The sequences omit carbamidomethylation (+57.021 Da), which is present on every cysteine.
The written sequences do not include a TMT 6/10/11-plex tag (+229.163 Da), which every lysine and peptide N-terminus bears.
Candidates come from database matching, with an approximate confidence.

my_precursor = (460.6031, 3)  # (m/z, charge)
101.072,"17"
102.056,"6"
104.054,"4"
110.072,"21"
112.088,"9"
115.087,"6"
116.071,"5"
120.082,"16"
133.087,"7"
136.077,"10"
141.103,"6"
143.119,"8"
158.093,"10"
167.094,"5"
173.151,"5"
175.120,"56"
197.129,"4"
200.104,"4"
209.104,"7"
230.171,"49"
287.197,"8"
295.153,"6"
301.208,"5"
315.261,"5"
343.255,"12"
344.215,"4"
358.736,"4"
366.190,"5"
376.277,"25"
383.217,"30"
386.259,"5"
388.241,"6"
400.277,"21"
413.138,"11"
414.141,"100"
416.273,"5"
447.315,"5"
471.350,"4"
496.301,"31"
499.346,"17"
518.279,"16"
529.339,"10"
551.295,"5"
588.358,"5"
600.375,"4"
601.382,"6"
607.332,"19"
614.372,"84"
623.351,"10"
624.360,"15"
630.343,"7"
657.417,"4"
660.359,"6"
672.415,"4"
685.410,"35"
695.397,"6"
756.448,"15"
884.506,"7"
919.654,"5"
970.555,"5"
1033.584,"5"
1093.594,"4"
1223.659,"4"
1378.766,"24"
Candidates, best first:
1. LGVDAAQIAHR [99%]
Modified residues: only the fixed ones
Elemental formula: C57[13C]4H103N18[15N]O17
Error: -0.7 ppm
From protein: Flp pilus assembly ATPase (cpaE2, Q0K4T7)
Protein's organism: Cupriavidus necator
Fragment assignments:
| m/z | ion |
|---|---|
| 101.072 | imm Q |
| 110.072 | imm H |
| 112.088 | imm R-NH3 |
| 158.093 | y1-NH3 |
| 175.120 | y1 |
| 200.104 | internal AQ |
| 209.104 | internal AH |
| 230.171 | intact tag |
| 295.153 | y2-NH3 |
| 315.261 | a1 |
| 343.255 | b1 |
| 366.190 | y3-NH3 |
| 383.217 | y3 |
| 400.277 | b2 |
| 471.350 | a3 |
| 496.301 | y4 |
| 499.346 | b3 |
| 607.332 | y5-NH3 |
| 614.372 | b4 |
| 624.360 | y5 |
| 657.417 | a5 |
| 685.410 | b5 |
| 695.397 | y6 |
| 756.448 | b6 |
| 884.506 | b7 |

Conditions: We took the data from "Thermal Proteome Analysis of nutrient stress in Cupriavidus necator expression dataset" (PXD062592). The origin of the sample is Cupriavidus necator H16. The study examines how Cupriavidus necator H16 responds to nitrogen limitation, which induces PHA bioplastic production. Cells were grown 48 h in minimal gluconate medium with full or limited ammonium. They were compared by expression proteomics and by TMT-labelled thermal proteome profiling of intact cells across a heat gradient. Sample details: strain: H16; material: cells. The protein sample was treated with trypsin for digestion. Instrument for these spectra: Q Exactive. The peak lists were processed by MaxQuant, which moves fragments of known charge to their 1+ m/z.